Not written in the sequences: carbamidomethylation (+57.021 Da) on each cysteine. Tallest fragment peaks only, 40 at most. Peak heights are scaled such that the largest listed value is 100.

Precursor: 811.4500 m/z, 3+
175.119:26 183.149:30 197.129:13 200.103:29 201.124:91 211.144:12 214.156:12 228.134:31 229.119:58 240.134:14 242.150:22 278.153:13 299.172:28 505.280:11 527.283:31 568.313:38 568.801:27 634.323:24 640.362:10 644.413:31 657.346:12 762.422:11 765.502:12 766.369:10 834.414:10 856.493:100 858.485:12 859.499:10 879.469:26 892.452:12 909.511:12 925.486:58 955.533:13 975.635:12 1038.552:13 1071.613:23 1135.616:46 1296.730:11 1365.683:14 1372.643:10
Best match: DLLNALKSVINDPIYKENIMK isolated at M+1
Confidence: highly likely
Mods: none | Elemental formula: C109H183N27O33S | Theoretical neutral mass: 2430.3192 Da | Intensity explained: 52% | Protein match: UDP-glucuronosyltransferase 2B17 (UGT2B17, O75795) | Protein positions: 425-445 | Precursor neutral mass: 2431.328 Da (M+1 peak) | Residues whose order the peaks leave open: D1-L2, L3-A5, K7-D12, P13-I14, N18-I19, M20-K21
Fragment ions:
183.149 → internal-PI-CO
201.124 → a(2)
211.144 → internal-PI
228.134 → internal-LN
229.119 → b(2)
278.153 → y(2)
299.172 → internal-LNA
505.280 → y(4)
527.283 → b(5)
568.313 → y(9)^2+
634.323 → y(5)
640.362 → b(6)
762.422 → y(6)
925.486 → y(7)
1135.616 → y(9)
1296.730 → b(12)

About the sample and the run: The sample derives from Homo sapiens. Experimental condition: material: colon mucosa biopsy (sigmoid); clinical group: ulcerative colitis (non-inflamed tissue); method: nanoLC C18, Q Exactive Plus, positive DDA, label-free. enzyme=trypsin. Fragmented using HCD.